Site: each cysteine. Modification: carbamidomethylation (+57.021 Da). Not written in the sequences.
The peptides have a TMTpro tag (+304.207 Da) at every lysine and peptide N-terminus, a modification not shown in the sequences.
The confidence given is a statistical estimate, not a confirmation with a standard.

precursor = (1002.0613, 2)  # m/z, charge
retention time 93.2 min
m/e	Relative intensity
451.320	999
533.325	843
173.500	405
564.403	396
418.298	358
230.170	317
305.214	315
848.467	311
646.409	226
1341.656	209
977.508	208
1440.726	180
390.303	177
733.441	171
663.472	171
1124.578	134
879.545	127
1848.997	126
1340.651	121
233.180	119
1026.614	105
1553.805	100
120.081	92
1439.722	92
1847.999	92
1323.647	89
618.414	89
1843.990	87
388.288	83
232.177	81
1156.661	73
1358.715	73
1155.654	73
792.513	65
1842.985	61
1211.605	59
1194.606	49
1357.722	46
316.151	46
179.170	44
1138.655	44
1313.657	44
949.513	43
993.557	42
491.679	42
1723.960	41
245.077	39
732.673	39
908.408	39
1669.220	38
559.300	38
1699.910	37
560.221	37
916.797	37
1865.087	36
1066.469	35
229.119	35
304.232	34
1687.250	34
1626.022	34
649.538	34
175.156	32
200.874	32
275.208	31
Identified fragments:
| m/z | ion |
|---|---|
| 451.32 | y1 |
| 564.40 | y2 |
| 663.47 | y3 |
| 792.51 | y4 |
| 879.55 | y5 |
| 1026.61 | y6 |
| 1155.65 | y7 |
| 1357.72 | y9 |
| 418.30 | b1 |
| 533.33 | b2 |
| 646.41 | b3 |
| 733.44 | b4 |
| 848.47 | b5 |
| 977.51 | b6 |
| 1124.58 | b7 |
| 1211.61 | b8 |
| 1340.65 | b9 |
| 1439.72 | b10 |
| 390.30 | a1 |
| 618.41 | a3 |
| 949.51 | a6 |
| 993.56 | prec-NH3^2 |
| 229.12 | int DI |
| 245.08 | int DE |
| 316.15 | int DIS |
| 120.08 | imm F |
| 305.21 | cleaved tag |
| 1156.66 | y7 iso1 |
| 1358.72 | y9 iso1 |
Candidates:
1) LDISDEFSEVIK (99%)
Mods: only the fixed ones | Calculated monoisotopic mass: 2002.1120 Da | Precursor mass error: -2.0 ppm | Intensity explained: 67% | Bond coverage: 11 of 11 | Observed mass: 2002.108 Da | Stretches of unproven order: none

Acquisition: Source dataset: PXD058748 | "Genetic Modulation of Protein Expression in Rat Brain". Sample species: Rattus norvegicus. Sample details: material: whole brain. Cleavage enzyme: trypsin. Recorded with HCD fragmentation (instrument: Orbitrap Fusion).